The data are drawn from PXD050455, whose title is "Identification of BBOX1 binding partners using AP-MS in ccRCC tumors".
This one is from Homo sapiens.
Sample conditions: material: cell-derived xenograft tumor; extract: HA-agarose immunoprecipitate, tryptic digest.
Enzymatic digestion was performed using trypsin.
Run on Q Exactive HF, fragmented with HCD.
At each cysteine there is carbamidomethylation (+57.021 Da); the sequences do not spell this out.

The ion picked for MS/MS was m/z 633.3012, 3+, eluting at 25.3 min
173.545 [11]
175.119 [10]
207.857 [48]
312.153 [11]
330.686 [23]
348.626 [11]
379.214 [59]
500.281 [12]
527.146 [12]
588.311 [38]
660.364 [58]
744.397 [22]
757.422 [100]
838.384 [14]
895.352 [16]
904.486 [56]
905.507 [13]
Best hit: VCEFCQAVFPPSITSR - 0.90
Modifications: only the fixed ones
Calculated mass: 1896.8862 Da
Precursor error: -2.4 ppm
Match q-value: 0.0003
Protein: TRAF family member-associated NF-kappa-B activator (TANK, Q92844)
Residues: 395-410
Organism: Homo sapiens
Measured neutral mass: 1896.882 Da
Order not shown by the fragments: V1-A7, P11-S15
Labelled peaks: 175.119 -> y1 | 330.686 -> y6^2+ | 379.214 -> y7^2+ | 660.364 -> y6 | 757.422 -> y7 | 895.352 -> b7 | 904.486 -> y8